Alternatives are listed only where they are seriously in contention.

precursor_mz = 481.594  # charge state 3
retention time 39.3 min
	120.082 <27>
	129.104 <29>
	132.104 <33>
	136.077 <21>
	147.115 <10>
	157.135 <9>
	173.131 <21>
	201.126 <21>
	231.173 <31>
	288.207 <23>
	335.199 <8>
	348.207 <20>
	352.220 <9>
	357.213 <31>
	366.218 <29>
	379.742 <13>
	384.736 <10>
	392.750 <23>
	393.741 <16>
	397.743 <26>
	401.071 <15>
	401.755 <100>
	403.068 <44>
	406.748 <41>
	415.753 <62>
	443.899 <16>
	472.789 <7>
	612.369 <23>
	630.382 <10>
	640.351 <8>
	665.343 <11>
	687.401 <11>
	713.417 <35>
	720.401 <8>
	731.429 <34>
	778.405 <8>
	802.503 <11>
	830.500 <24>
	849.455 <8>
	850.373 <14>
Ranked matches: {"LPGITEKDADDIR": "35%", "ISNAVDNNQINLK": "5%", "something else": "60%"}
Annotation for the first candidate:
ion	m/z
y2	288.207
y12++	665.343

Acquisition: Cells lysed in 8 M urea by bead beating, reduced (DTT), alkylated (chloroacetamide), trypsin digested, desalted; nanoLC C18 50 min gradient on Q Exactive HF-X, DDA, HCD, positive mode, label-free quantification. Experimental condition: material: bacterial cells; medium: meat simulation medium; time: exponential growth phase. The protein sample was treated with trypsin for digestion. Fragmentation: HCD; instrument: Q Exactive HF-X.